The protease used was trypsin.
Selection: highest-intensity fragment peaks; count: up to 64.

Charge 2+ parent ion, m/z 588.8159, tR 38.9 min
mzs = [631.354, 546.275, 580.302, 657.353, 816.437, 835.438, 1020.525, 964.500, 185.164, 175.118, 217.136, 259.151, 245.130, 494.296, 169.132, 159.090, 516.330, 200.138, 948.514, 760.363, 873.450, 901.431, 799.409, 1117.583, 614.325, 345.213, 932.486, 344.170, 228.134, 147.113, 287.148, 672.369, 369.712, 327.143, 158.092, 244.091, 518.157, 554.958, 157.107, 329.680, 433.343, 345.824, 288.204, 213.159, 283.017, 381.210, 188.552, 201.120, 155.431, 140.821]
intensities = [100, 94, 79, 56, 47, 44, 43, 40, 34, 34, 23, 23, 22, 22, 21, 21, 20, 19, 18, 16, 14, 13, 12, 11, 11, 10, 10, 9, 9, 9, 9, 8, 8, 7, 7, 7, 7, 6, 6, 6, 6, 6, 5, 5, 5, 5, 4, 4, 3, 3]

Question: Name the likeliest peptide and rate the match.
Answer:
1) RFIVDGQWR | 0.99

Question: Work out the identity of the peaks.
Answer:
631.354,b5
546.275,y4
580.302,precursor-17^2
816.437,b7
1020.525,y8
185.164,int IV-28
175.118,y1
159.090,immonium W
516.330,b4
760.363,y6
873.450,y7
799.409,b7-17
614.325,b5-17
344.170,y2-17
287.148,b2-17
158.092,y1-17
157.107,y1-18
213.159,int IV